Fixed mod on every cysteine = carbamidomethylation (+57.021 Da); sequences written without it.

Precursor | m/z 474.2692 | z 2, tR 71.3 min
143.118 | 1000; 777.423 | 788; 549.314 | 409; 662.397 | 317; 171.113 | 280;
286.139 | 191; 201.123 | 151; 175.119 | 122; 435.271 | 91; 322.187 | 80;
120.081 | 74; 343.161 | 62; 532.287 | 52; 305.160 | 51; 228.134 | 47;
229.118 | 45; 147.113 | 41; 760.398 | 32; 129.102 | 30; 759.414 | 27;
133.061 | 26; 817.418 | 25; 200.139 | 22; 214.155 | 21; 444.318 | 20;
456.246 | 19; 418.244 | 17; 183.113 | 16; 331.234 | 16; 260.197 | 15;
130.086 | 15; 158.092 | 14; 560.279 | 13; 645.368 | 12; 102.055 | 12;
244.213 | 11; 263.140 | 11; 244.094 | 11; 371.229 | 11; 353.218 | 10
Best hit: GLDINLFR [99%]
Modified residues: none; Bonds covered: 6 of 7; From protein: serine--tRNA ligase (EHI_092640, C4LV24); Location: 2-9; Species: Entamoeba histolytica
Explained peaks: 143.118 (a2), 777.423 (y6), 549.314 (y4), 662.397 (y5), 171.113 (b2), 286.139 (b3), 201.123 (int LD-CO), 175.119 (y1), 435.271 (y3), 322.187 (y2), 120.081 (imm(F)), 343.161 (int DIN), 532.287 (y4-NH3), 305.160 (y2-NH3), 228.134 (int IN), 229.118 (int LD), 760.398 (y6-NH3), 759.414 (y6-H2O), 200.139 (int IN-CO), 456.246 (int LDIN), 418.244 (y3-NH3), 158.092 (y1-NH3), 645.368 (y5-NH3)

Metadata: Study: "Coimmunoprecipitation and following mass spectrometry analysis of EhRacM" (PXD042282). The biological source of the sample is Entamoeba histolytica HM-1:IMSS. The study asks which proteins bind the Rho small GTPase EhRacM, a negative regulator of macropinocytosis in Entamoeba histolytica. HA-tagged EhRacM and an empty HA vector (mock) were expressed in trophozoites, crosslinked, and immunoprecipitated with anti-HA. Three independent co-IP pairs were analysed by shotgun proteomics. Digestion of the proteins employed trypsin. MS used: Orbitrap Fusion Lumos.